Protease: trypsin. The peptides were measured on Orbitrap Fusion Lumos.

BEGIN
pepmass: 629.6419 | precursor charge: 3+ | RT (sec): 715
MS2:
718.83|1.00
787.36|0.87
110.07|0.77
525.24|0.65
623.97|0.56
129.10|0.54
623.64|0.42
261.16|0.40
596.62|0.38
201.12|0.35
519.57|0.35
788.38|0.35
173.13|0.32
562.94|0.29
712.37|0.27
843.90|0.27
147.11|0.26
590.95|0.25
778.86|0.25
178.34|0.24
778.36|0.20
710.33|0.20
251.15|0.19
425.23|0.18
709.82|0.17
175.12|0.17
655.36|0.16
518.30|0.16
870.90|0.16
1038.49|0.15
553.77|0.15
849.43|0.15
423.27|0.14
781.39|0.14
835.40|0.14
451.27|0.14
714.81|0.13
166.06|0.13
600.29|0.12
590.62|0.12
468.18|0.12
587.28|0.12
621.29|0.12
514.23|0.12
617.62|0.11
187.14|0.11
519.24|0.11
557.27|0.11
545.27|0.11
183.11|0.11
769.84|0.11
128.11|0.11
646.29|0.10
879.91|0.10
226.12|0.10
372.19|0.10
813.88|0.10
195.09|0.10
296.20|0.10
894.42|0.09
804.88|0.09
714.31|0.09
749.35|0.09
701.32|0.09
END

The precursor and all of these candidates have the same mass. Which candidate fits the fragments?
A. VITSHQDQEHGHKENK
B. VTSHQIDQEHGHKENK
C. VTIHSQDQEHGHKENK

Pick C, VTIHSQDQEHGHKENK. b and y ions that find a matching peak: 15 for A, 16 for B and 19 for C.

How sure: 0.99
Assigned peaks: 110.07 [immonium H]; 129.10 [y1-H2O]; 147.11 [y1]; 173.13 [a2]; 183.11 [b2-H2O]; 195.09 [HG internal]; 201.12 [b2]; 251.15 [IH internal]; 261.16 [y2]; 296.20 [b3-H2O]; 372.19 [y3-H2O]; 423.27 [a4]; 425.23 [y7 2+]; 451.27 [b4]; 468.18 [HSQD internal]; 518.30 [y4]; 525.24 [y13 3+]; 553.77 [y9 2+]; 562.94 [y14 3+]; 596.62 [y15 3+]; 623.64 [parent-H2O 3+]; 623.97 [parent-NH3 3+]; 655.36 [y5]; 709.82 [y12-H2O 2+]; 710.33 [y12-NH3 2+]; 712.37 [y6]; 718.83 [y12 2+]; 749.35 [b13 2+]; 778.36 [y13-H2O 2+]; 778.86 [y13-NH3 2+]; 781.39 [b7]; 787.36 [y13 2+]; 804.88 [b14-H2O 2+]; 813.88 [b14 2+]; 835.40 [y14-NH3 2+]; 843.90 [y14 2+]; 849.43 [y7]; 870.90 [b15 2+]; 894.42 [y15 2+]; 1038.49 [b9]